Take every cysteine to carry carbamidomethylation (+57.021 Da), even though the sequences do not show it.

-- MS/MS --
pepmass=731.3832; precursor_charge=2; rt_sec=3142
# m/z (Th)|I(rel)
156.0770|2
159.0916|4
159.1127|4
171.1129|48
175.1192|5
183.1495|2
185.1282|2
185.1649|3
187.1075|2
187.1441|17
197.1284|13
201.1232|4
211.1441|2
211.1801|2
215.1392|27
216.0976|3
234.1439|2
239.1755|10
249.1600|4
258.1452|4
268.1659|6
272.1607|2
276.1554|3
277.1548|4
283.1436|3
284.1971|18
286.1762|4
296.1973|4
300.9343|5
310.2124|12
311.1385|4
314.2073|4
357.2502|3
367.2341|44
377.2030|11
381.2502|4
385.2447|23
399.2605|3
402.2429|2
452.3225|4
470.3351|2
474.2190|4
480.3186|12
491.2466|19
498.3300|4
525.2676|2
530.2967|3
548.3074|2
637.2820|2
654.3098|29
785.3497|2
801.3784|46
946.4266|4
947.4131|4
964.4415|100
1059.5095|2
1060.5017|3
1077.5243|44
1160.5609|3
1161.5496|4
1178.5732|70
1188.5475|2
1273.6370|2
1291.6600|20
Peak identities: 964.4415 y(7), 1178.5732 y(9), 171.1129 b(2), 801.3784 y(6), 367.2341 b(4)-H2O, 1077.5243 y(8), 654.3098 y(5), 215.1392 int. IT, 385.2447 b(4), 1291.6600 y(10), 491.2466 y(4), 284.1971 b(3), 187.1441 int. IT-CO, 197.1284 int. IT-H2O, 480.3186 b(5)-H2O, 377.2030 y(3), 946.4266 y(7)-H2O, 258.1452 y(2)-H2O, 947.4131 y(7)-NH3, 277.1548 int. LY, 311.1385 int. YF, 314.2073 int. VIT, 249.1600 int. LY-CO, 1161.5496 y(9)-NH3, 498.3300 b(5), 474.2190 y(4)-NH3, 296.1973 int. VIT-H2O, 283.1436 int. YF-CO, 1060.5017 y(8)-NH3, 1160.5609 y(9)-H2O, 357.2502 a(4), 216.0976 int. NT, 276.1554 y(2), 525.2676 int. TLYF, 1273.6370 y(10)-H2O, 637.2820 y(5)-NH3, 1059.5095 y(8)-H2O, 470.3351 a(5)
Top hit: AVITLYFYNTEK - 99%
Modified residues: none
Formula: C70H104N14O20
Theoretical neutral mass: 1460.7551 Da
Backbone bonds with an ion: 9 of 11
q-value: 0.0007

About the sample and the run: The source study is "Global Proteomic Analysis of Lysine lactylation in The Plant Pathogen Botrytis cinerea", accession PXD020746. Sample details: organism: Botrytis cinerea; strain: B05.10; material: mycelium; genotype: wild type; medium: YEPD; extract: anti-lactyllysine enriched tryptic peptides. Digestion: trypsin. Peptides were fragmented with HCD and the spectra were recorded on Q Exactive HF.